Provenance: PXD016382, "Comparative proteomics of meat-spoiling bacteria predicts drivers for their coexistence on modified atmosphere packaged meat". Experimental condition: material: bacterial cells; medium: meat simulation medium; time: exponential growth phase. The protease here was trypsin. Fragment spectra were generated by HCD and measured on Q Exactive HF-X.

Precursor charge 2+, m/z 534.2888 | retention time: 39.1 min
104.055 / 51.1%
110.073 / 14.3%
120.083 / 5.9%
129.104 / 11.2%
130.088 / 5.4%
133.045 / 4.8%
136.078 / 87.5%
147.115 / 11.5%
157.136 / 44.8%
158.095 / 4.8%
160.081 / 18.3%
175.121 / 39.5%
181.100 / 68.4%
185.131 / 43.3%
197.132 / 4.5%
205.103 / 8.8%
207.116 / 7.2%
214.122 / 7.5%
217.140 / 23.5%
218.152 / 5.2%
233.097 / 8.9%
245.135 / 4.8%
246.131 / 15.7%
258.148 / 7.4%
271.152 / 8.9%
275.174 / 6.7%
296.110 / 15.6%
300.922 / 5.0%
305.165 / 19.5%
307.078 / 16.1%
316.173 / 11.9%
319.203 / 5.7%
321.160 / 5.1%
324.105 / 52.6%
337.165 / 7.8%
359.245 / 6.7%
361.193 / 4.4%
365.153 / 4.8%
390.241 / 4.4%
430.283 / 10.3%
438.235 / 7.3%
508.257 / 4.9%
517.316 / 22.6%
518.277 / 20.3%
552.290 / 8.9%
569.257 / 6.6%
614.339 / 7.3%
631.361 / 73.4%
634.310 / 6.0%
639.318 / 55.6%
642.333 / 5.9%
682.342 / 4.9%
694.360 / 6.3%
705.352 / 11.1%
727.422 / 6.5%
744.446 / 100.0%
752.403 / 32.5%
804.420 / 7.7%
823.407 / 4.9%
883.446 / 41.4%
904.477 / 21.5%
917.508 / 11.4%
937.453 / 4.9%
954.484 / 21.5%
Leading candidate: LAMISNYQK
ID confidence: 99%
Lower-ranked matches: nothing close
Mods: none
Molecular formula: C47H78N12O14S
Monoisotopic mass: 1066.5481 Da
Precursor mass error: +14.0 ppm
Cleavages seen: 7 of 8
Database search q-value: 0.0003
From protein: Uncharacterized protein (RAK27_17335, A0AAW9K3Q7)
Labelled peaks:
104.055 → immonium M
129.104 → y1-H2O
130.088 → y1-NH3
136.078 → immonium Y
147.115 → y1
157.136 → a2
185.131 → b2
258.148 → y2-NH3
275.174 → y2
316.173 → b3
365.153 → internal SNY
552.290 → y4
639.318 → y5
752.403 → y6
883.446 → y7
937.453 → y8-NH3
954.484 → y8
Apparently also in the isolation window: MTAQHILVADEATAK, charge 3, m/z 533.62; its peaks: y2 218.152, b2 233.097, y3 319.203, y4 390.241, b5 569.257, y6 634.310, b6 682.342, y7 705.352, y8 804.420, y9 917.508